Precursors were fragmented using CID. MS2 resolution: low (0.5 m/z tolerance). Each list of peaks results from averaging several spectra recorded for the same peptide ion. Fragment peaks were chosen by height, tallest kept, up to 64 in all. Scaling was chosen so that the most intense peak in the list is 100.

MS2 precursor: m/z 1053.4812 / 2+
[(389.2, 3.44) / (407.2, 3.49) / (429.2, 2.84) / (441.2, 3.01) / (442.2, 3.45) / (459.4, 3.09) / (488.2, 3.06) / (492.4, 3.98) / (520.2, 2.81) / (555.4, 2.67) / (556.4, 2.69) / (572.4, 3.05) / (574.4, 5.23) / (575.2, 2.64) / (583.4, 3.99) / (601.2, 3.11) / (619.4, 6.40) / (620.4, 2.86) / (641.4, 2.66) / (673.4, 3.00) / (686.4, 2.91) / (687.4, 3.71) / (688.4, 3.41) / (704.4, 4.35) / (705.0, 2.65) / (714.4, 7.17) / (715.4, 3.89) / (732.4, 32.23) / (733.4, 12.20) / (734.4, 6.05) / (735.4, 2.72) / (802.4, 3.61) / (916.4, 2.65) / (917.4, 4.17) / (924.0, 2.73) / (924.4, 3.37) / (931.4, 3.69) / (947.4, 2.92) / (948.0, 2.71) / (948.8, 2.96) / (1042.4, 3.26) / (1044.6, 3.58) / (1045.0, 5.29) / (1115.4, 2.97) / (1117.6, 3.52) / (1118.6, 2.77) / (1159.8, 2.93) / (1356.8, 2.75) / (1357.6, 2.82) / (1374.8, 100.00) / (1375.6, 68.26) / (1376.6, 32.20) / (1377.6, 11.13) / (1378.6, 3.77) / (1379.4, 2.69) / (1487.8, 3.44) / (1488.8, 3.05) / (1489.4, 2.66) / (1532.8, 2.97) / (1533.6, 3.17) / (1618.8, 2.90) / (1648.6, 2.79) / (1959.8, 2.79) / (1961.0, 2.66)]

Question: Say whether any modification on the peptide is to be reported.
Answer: Yes. What should be reported: carbamidomethylation on C3 and carbamidomethylation on C8.

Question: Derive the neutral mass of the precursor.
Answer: (m/z − 1.00728) × 2 = 2104.948 Da.

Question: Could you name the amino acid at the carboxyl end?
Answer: Lysine, written K.

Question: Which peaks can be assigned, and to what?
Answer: y4 at 459.4, y5 +D at 574.4, y6 +V at 673.4, y7 +E at 802.4, y8 +E at 931.4, y10 +GE at 1117.6, y12 +PC(cam) at 1374.8, y13 +I at 1487.8, y14 +M at 1618.8, b4 at 488.2, b5 +M at 619.4, b6 +I at 732.4, b13 at 1532.8, b17 at 1959.8, y5-18 at 556.4, y12-18 at 1356.8, y12-17 at 1357.6, b5-18 at 601.2, b6-18 at 714.4, a6 at 704.4, prec-18(2+) at 1044.6, b5 13C at 620.4, b6-18 13C at 715.4, b6 13C at 733.4, y10 13C at 1118.6, y13 13C at 1488.8, b17 13C at 1961.0

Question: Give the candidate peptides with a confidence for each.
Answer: VLC(cam)DMIPC(cam)GEEEVDQAIK - 0.99

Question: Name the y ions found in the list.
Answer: y4, y5, y6, y7, y8, y10, y12, y13 and y14.